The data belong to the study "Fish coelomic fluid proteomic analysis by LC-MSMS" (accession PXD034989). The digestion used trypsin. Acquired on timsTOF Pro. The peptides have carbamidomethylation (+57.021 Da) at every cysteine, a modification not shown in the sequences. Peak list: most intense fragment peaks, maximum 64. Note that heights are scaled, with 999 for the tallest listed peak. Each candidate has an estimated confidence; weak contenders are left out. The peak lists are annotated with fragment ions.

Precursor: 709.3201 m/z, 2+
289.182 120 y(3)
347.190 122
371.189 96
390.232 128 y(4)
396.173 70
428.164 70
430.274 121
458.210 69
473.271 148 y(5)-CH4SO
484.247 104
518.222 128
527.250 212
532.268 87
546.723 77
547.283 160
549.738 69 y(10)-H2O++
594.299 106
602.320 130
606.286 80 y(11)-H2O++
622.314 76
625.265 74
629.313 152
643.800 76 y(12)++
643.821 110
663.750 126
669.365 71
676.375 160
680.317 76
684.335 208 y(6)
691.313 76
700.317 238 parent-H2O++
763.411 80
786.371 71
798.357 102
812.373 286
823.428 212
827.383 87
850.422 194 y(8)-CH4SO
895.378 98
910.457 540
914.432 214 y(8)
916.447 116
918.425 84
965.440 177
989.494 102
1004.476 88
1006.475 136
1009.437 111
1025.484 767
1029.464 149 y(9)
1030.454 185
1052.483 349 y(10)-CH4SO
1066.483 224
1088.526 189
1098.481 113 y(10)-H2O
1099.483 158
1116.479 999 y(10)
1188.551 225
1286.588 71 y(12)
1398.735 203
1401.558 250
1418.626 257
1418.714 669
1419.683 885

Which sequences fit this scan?
1) MGISDTEFM(+15.99)TAAK (confidence 0.99)

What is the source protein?
Fibrinogen alpha chain (fga, A0A8C2EXI0, Cyprinus carpio), residues 336 to 348 (shared; other genes: 3).

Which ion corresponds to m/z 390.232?
The annotation at m/z 390.232 is y(4), which stands for the last 4 residues (TAAK), charge 1+.